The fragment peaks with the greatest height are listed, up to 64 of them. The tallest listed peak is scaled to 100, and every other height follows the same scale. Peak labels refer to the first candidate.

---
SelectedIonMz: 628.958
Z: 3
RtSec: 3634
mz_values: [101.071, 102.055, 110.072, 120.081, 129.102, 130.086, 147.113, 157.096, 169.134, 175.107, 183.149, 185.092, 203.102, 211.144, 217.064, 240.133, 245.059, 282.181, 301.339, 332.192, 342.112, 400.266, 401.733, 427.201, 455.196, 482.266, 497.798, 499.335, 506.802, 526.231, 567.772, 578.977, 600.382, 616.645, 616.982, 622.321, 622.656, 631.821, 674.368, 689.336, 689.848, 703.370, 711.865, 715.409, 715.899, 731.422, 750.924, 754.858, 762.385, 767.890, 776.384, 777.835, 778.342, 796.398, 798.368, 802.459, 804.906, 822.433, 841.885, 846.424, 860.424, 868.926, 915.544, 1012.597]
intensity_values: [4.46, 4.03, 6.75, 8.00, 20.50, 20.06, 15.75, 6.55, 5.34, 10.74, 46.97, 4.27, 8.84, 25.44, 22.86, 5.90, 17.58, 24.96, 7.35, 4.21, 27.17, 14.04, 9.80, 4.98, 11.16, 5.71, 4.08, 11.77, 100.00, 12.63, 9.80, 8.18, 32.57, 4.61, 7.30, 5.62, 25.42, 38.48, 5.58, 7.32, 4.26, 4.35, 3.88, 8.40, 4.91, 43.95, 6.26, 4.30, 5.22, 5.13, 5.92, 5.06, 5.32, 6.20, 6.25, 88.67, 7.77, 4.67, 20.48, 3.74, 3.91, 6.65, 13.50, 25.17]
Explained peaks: 147.113 y1; 482.266 y7(2+); 631.821 y10(2+); 689.336 y11(2+); 754.858 y12(2+); 798.368 y13(2+); 841.885 y14(2+); 203.102 b2; 129.102 y1-18; 130.086 y1-17; 185.092 b2-18; 175.107 a2; 102.055 immonium E
Best candidate: TTSSMDPSDMMREIRK [0.90]
Modified residues: none | Theoretical neutral mass: 1883.8540 Da | Bond coverage: 7 of 15 | From protein: MAP/microtubule affinity-regulating kinase 3 (Mark3, Q03141) | Precursor neutral mass: 1883.852 Da | Order taken from the database: P7-D9, M10-R15

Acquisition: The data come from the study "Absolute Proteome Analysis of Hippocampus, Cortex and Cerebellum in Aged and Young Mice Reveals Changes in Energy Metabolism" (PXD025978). organism=Mus musculus. Experimental condition: strain: C57BL/10J; extract: SDS lysate, MED FASP LysC and trypsin digest. Protein digestion was performed with trypsin. Recorded with HCD fragmentation (instrument: Q Exactive HF).